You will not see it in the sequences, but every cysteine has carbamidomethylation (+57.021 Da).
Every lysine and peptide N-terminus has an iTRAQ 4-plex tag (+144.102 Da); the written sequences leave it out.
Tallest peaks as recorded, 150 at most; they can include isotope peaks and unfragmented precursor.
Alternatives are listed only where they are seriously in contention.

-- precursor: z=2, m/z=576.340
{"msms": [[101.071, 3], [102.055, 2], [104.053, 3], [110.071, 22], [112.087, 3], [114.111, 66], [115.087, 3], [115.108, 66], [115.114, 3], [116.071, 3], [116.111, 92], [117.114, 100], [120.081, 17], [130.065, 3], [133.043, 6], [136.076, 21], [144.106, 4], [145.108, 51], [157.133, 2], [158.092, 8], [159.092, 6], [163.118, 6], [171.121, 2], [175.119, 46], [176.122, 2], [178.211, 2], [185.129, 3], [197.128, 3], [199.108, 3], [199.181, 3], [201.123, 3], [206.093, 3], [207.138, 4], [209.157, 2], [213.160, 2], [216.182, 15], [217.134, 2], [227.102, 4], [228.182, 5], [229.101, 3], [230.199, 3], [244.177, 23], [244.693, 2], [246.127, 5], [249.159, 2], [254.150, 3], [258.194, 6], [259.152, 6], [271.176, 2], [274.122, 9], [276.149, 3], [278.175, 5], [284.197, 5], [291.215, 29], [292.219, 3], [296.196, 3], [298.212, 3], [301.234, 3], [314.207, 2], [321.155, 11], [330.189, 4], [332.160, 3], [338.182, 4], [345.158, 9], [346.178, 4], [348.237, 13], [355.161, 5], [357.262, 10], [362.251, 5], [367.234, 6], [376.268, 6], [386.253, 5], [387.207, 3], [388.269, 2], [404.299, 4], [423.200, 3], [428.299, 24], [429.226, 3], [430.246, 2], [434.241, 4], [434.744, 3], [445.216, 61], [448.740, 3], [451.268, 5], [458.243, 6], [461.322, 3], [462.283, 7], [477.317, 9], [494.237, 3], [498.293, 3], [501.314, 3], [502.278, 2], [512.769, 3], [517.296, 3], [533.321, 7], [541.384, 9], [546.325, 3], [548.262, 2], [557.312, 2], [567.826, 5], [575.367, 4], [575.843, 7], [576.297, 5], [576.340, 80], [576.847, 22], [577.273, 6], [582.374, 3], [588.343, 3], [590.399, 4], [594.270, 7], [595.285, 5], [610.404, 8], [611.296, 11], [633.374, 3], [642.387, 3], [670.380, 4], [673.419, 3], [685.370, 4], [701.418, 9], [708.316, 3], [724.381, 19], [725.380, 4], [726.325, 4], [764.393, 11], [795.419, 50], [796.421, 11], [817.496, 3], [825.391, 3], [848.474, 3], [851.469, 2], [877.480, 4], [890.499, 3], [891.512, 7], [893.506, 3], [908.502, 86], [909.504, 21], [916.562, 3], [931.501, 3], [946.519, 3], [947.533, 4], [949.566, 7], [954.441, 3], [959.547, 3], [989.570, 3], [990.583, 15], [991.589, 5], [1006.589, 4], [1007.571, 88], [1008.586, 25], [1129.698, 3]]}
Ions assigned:
y1	175.119
y2	338.182
y3	451.268
y4	611.296
y5	724.381
y6	795.419
y7	908.502
b1	244.177
b2	357.262
b3	428.299
b4	541.384
b5	701.418
y1-NH3	158.092
y2-NH3	321.155
y3-NH3	434.241
y4-NH3	594.270
b7-H2O	959.547
a1	216.182
a5	673.419
parent-NH3++	567.826
parent++	576.340
internal-IAL	298.212
internal-ALC	345.158
internal-LCL	387.207
internal-IALC	458.243
Imm-R-NH3	112.087
Imm-C(cam)	133.043
Imm-Y	136.076
tag ion	145.108
tag reporter	114.111
tag reporter	115.108
tag reporter	115.114
tag reporter	116.111
tag reporter	117.114
y1 isotope	176.122
parent++ isotope	576.847
y5 isotope	725.380
y6 isotope	796.421
y7 isotope	909.504
Assignment: VIALCLYR
Assignment confidence: 99%
Intensity explained: 58% | From protein: Cleavage and polyadenylation specificity factor subunit 1 (Cpsf1, Q9EPU4) | Residues whose order the peaks leave open: none

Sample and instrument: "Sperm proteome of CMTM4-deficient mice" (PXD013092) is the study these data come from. The sample was obtained from Mus musculus. Recorded for this sample: material: sperm; itraq mix: Cmtm4 knockout and wild type. Proteolysis: trypsin. Instrument | Q Exactive.